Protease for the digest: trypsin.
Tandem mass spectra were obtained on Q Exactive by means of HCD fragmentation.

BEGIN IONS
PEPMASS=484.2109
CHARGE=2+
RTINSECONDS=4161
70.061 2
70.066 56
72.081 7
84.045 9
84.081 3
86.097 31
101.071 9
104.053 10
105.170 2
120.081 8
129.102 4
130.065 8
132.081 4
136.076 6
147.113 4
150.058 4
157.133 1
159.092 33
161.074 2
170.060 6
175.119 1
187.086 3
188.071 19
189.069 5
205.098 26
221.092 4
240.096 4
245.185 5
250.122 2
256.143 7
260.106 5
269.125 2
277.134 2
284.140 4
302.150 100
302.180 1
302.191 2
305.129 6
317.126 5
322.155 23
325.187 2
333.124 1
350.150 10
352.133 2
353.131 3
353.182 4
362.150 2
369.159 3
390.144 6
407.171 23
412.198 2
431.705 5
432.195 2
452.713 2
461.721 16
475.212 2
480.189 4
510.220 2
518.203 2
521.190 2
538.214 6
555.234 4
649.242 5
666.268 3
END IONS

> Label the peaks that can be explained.
| m/z | ion |
|---|---|
| 205.098 | y1 |
| 302.150 | y2 |
| 350.150 | b2 |
| 407.171 | b3 |
| 538.214 | b4 |
| 666.268 | b5 |
| 187.086 | y1-H2O |
| 284.140 | y2-H2O |
| 412.198 | y3-H2O |
| 649.242 | b5-NH3 |
| 322.155 | a2 |
| 510.220 | a4 |
| 161.074 | int. GM-CO |
| 189.069 | int. GM |
| 221.092 | int. YG |
| 260.106 | int. MQ |
| 317.126 | int. GMQ |
| 352.133 | int. YGM |
| 480.189 | int. YGMQ |
| 70.066 | imm. P |
| 84.045 | imm. Q-NH3 |
| 101.071 | imm. Q |
| 104.053 | imm. M |
| 136.076 | imm. Y |
| 159.092 | imm. W |

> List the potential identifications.
WYGMQPW
Confidence: 98%

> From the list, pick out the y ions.
y1 and y2.

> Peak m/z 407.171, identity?
The peak at m/z 407.171 is the ion b3, which here means the first 3 residues (WYG), charge 1+.

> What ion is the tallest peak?
m/z 302.150 is y2: the last 2 residues (PW), charge 1+.